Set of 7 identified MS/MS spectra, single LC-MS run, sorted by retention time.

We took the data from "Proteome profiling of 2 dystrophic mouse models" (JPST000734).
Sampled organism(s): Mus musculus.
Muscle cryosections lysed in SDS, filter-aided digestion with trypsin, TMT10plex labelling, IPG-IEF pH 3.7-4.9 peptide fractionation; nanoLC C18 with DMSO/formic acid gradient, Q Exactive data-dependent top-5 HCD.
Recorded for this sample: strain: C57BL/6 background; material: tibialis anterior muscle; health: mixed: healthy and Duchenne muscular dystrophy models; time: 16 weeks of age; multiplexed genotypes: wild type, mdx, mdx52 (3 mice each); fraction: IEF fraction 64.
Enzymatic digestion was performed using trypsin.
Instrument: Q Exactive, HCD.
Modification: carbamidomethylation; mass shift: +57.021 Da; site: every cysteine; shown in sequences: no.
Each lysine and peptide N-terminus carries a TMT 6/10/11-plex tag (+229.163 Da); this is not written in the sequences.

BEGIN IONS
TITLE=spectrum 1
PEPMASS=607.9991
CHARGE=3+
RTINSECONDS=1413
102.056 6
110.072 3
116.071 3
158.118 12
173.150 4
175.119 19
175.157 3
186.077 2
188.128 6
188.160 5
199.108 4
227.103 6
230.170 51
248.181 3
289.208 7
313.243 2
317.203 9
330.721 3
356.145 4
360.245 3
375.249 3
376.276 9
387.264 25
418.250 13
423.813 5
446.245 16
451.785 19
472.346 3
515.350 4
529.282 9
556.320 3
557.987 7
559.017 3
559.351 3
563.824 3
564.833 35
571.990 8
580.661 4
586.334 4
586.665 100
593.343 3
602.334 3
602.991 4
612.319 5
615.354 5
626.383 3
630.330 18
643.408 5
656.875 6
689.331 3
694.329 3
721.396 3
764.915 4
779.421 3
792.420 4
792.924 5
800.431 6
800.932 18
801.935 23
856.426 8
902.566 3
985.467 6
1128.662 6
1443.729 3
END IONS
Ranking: {"SEM[Oxidation]TPEELQKR": "high, 99%"}
Protein: Small nuclear ribonucleoprotein Sm D2 (Snrpd2, P62317) | Taxon: Mus musculus
Annotation: 175.119: y(1)+ | 330.721: y(3)++ | 387.264: y(4)++ | 902.566: y(5)+ | 451.785: y(5)++ | 1128.662: y(7)+ | 564.833: y(7)++ | 615.354: y(8)++ | 317.203: b(1)+ | 446.245: b(2)+ | 694.329: b(4)+ | 515.350: y(2)-NH3+ | 643.408: y(3)-NH3+ | 556.320: y(7)-NH3++ | 529.282: b(3)-CH4SO+ | 630.330: b(4)-CH4SO+ | 856.426: b(6)-CH4SO+ | 985.467: b(7)-CH4SO+ | 289.208: a(1)+ | 418.250: a(2)+ | 586.665: precursor-CH4SO+++ | 356.145: PEE internal | 102.056: imm(E) | 230.170: intact tag

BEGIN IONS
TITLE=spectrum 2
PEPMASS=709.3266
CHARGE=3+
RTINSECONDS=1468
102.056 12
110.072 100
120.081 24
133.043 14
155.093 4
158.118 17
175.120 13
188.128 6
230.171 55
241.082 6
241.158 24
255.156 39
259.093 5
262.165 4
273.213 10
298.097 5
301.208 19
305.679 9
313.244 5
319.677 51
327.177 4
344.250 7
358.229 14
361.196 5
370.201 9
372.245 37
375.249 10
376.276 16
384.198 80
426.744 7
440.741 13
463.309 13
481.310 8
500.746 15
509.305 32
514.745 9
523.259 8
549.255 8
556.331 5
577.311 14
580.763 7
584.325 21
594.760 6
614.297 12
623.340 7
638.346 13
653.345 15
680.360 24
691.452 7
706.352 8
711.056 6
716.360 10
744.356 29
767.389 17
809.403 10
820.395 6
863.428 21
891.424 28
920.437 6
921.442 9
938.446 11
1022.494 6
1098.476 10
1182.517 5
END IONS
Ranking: {"AGPECFHCEEGCSK": "high, 99%"}
Protein: Nuclear transcription factor, X-box binding-like 1 (Nfxl1, E9Q8I7) | Taxon: Mus musculus
Annotation: 376.276: y(1)+ | 463.309: y(2)+ | 623.340: y(3)+ | 680.360: y(4)+ | 809.403: y(5)+ | 938.446: y(6)+ | 1098.476: y(7)+ | 301.208: b(1)+ | 358.229: b(2)+ | 584.325: b(4)+ | 744.356: b(5)+ | 891.424: b(6)+ | 514.745: b(7)++ | 594.760: b(8)++ | 920.437: y(6)-H2O+ | 273.213: a(1)+ | 556.331: a(4)+ | 716.360: a(5)+ | 863.428: a(6)+ | 102.056: imm(E) | 110.072: imm(H) | 120.081: imm(F) | 133.043: imm(C(cam)) | 230.171: intact tag

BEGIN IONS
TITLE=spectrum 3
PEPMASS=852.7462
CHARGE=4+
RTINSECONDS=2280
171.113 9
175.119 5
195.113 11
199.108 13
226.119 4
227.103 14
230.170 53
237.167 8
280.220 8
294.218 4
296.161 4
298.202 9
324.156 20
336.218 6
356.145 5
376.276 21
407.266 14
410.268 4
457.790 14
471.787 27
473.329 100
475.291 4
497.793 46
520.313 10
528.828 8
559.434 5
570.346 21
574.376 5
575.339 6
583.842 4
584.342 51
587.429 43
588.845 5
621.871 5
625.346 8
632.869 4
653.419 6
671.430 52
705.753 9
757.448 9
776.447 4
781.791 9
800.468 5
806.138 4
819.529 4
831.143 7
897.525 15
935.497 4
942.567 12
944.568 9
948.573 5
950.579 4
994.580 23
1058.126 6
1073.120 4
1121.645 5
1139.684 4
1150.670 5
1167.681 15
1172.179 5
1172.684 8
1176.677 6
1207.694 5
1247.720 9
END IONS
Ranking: {"KPEEPQPPPKAVEVEAPPEPTPK": "high, 99%"}
Protein: Titin (Ttn, A2ASS6) | Taxon: Mus musculus
Annotation: 376.276: y(1)+ | 473.329: y(2)+ | 237.167: y(2)++ | 574.376: y(3)+ | 671.430: y(4)+ | 336.218: y(4)++ | 800.468: y(5)+ | 897.525: y(6)+ | 994.580: y(7)+ | 497.793: y(7)++ | 587.429: b(1)+ | 294.218: b(1)++ | 407.266: b(3)++ | 942.567: b(4)+ | 471.787: b(4)++ | 520.313: b(5)++ | 1167.681: b(6)+ | 584.342: b(6)++ | 632.869: b(7)++ | 1058.126: b(13)++ | 705.753: b(13)+++ | 1172.179: b(15)++ | 781.791: b(15)+++ | 1207.694: b(16)++ | 653.419: y(4)-H2O+ | 575.339: b(6)-H2O++ | 559.434: a(1)+ | 1139.684: a(6)+ | 171.113: AV internal | 195.113: PP internal | 199.108: PT internal | 226.119: PQ internal | 227.103: PE internal | 296.161: PTP internal | 324.156: PPE internal | 356.145: PEE internal | 819.529: PPPKAV internal | 230.170: intact tag | 1172.684: b(15)++ iso1

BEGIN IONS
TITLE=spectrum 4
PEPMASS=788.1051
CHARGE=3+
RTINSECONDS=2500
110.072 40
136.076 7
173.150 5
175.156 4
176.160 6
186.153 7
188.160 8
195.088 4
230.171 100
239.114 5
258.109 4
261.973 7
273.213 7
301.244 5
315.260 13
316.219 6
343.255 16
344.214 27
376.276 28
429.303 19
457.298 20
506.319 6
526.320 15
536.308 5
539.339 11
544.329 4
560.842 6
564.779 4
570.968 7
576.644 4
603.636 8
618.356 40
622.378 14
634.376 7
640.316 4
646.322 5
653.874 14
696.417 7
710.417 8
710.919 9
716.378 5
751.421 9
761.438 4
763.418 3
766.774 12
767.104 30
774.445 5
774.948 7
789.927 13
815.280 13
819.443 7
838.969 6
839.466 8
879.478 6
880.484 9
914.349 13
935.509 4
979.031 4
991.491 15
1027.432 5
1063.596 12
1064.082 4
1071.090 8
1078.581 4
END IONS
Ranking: {"LYQEKDALQEM[Oxidation]YK": "high, 99%"}
Protein: 1-acyl-sn-glycerol-3-phosphate acyltransferase gamma (Agpat3, Q9D517) | Taxon: Mus musculus
Annotation: 376.276: y(1)+ | 539.339: y(2)+ | 343.255: b(1)+ | 506.319: b(2)+ | 634.376: b(3)+ | 763.418: b(4)+ | 560.842: b(5)++ | 618.356: b(6)++ | 653.874: b(7)++ | 710.417: b(8)++ | 774.445: b(9)++ | 838.969: b(10)++ | 622.378: y(3)-CH4SO+ | 751.421: y(4)-CH4SO+ | 879.478: y(5)-CH4SO+ | 1063.596: y(7)-CH4SO+ | 315.260: a(1)+ | 766.774: precursor-CH4SO+++ | 544.329: KDA internal | 136.076: imm(Y) | 230.171: intact tag | 710.919: b(8)++ iso1 | 767.104: precursor-CH4SO+++ iso1 | 774.948: b(9)++ iso1 | 839.466: b(10)++ iso1

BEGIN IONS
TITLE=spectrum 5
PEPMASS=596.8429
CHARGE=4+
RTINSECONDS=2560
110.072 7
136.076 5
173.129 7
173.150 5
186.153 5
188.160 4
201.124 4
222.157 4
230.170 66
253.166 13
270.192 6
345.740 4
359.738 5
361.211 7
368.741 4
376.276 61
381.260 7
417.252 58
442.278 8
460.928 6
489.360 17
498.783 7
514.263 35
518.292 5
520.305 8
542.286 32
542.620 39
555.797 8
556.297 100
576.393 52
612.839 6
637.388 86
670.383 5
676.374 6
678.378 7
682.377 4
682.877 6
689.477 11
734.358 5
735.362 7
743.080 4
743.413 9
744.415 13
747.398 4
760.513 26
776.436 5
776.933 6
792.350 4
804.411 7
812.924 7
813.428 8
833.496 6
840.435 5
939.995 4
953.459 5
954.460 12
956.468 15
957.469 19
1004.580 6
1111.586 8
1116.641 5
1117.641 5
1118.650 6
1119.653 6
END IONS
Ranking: {"MKDYDLREDAISIK": "high, 99%"}
Protein: Nebulin (Neb, A0A571BF58) | Taxon: Mus musculus
Annotation: 376.276: y(1)+ | 489.360: y(2)+ | 576.393: y(3)+ | 689.477: y(4)+ | 760.513: y(5)+ | 1004.580: y(7)+ | 637.388: y(9)++ | 776.436: y(11)++ | 361.211: b(1)+ | 359.738: b(2)++ | 833.496: b(3)+ | 417.252: b(3)++ | 498.783: b(4)++ | 1111.586: b(5)+ | 556.297: b(5)++ | 612.839: b(6)++ | 460.928: b(7)+++ | 812.924: b(9)++ | 542.286: b(9)+++ | 682.377: b(7)-NH3++ | 804.411: b(9)-NH3++ | 939.995: b(12)-NH3++ | 173.129: IS-CO internal | 201.124: IS internal | 270.192: LR internal | 514.263: DLRE internal | 136.076: imm(Y) | 230.170: intact tag | 542.620: b(9)+++ iso1 | 682.877: b(7)-NH3++ iso1 | 776.933: y(11)++ iso1 | 813.428: b(9)++ iso1

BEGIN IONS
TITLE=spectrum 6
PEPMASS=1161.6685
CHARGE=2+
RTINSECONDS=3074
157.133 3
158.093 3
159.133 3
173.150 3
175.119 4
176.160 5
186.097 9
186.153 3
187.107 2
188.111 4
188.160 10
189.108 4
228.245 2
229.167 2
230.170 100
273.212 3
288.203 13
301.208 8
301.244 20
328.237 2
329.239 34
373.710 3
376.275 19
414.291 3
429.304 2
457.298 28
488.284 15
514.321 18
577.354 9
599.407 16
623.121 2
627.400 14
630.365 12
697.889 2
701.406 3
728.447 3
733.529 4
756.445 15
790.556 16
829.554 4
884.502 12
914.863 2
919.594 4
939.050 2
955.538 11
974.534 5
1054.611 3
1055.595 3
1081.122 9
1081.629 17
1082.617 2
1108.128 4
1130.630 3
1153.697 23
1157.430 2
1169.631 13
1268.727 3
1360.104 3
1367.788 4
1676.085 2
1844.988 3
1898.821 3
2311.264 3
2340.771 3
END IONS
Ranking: {"VQGLEQAVDSFEGKK": "high, 99%"}
Protein: BAG family molecular chaperone regulator 3 (Bag3, Q9JLV1) | Taxon: Mus musculus
Annotation: 376.275: y(1)+ | 733.529: y(2)+ | 790.556: y(3)+ | 919.594: y(4)+ | 1153.697: y(6)+ | 1268.727: y(7)+ | 1367.788: y(8)+ | 329.239: b(1)+ | 457.298: b(2)+ | 514.321: b(3)+ | 627.400: b(4)+ | 756.445: b(5)+ | 884.502: b(6)+ | 955.538: b(7)+ | 1054.611: b(8)+ | 1169.631: b(9)+ | 301.244: a(1)+ | 429.304: a(2)+ | 599.407: a(4)+ | 728.447: a(5)+ | 230.170: intact tag

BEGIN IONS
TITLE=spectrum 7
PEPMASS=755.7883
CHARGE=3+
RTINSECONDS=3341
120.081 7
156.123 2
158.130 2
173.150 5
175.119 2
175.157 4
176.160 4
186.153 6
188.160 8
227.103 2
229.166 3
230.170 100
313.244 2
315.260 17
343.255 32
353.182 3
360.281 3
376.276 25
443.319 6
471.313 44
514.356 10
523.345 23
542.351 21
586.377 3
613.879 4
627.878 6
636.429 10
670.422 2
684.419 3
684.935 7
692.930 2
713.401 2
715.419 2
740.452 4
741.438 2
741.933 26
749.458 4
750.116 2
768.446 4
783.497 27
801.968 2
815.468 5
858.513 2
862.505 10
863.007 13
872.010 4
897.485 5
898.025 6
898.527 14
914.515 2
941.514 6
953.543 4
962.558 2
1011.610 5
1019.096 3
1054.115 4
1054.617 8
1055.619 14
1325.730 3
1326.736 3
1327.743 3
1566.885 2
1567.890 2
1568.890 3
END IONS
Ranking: {"LQAPEEKLDFLFK": "high, 99%"}
Annotation: 376.276: y(1)+ | 523.345: y(2)+ | 636.429: y(3)+ | 783.497: y(4)+ | 898.527: y(5)+ | 1011.610: y(6)+ | 684.935: y(7)++ | 749.458: y(8)++ | 862.505: y(10)++ | 898.025: y(11)++ | 343.255: b(1)+ | 471.313: b(2)+ | 542.351: b(3)+ | 768.446: b(5)+ | 897.485: b(6)+ | 627.878: b(7)++ | 684.419: b(8)++ | 741.933: b(9)++ | 815.468: b(10)++ | 872.010: b(11)++ | 740.452: y(8)-H2O++ | 953.543: y(12)-NH3++ | 863.007: b(11)-H2O++ | 315.260: a(1)+ | 443.319: a(2)+ | 514.356: a(3)+ | 750.116: precursor-NH3+++ | 227.103: PE internal | 586.377: KLD internal | 713.401: PEEK internal | 715.419: EKLD internal | 941.514: PEEKLD internal | 120.081: imm(F) | 230.170: intact tag